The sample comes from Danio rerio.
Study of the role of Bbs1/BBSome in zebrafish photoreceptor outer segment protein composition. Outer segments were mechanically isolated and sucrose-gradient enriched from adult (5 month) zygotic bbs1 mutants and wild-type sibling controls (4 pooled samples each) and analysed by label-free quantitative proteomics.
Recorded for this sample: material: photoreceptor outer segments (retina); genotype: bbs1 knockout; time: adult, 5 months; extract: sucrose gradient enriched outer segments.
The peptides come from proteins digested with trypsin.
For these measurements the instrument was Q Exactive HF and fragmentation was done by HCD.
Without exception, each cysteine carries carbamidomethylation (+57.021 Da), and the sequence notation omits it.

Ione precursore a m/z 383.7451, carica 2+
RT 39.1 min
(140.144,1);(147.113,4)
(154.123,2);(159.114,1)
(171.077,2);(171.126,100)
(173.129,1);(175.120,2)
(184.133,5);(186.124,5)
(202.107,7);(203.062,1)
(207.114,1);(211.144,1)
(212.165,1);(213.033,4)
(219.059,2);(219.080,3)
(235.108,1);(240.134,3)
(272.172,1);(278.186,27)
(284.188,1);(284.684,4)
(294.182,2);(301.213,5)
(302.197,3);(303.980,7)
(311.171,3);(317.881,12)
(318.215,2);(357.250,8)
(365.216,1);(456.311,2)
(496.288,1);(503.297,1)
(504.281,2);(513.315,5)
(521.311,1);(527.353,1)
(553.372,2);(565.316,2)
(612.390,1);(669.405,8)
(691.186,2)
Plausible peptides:
1. NVPVPLK (confidence 90%)
Modified residues: none
Matched intensity: 9%
From protein: Zgc:92481 (vwa5a, Q66HV5)
Protein positions: 12-18
Precursor neutral mass: 765.476 Da
Order taken from the database: N1-V2, P5-L6
Matched peaks: 357.250: y3; 186.124: a2; 147.113: y1; 311.171: b3; 553.372: y5